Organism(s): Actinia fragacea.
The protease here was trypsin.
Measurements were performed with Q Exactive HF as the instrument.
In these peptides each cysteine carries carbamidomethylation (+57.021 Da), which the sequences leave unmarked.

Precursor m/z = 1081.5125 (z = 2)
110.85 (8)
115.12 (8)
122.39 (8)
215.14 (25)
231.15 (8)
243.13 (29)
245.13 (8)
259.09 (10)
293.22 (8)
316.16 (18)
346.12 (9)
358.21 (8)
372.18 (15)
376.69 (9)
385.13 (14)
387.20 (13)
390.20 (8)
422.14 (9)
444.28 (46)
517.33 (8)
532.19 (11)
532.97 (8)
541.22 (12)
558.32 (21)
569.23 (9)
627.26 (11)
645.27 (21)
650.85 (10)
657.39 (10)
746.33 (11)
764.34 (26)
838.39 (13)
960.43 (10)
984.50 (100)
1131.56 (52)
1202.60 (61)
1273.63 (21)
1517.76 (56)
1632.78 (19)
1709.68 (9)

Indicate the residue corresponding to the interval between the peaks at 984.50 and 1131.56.
The gap equals 147.06 and corresponds to phenylalanine (F), which has a residue mass of 147.07.

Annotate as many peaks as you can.
y9 at 984.50, y11 at 1202.60, y14 at 1517.76, y10 at 1131.56, y4 at 444.28, b2 at 243.13, a2 at 215.14, y12 at 1273.63, b6 at 645.27, y5 at 558.32, y15 at 1632.78, internal PFA at 316.16, b3 at 372.18, internal PFAA at 387.20, internal PDDVN at 541.22, b6-H2O at 627.26, y6 at 657.39, internal EE at 259.09, b9 at 960.43, internal EES at 346.12, internal PF at 245.13

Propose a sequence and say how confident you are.
IEESADPFAAFPDDVNPVTK
Confidence: 0.90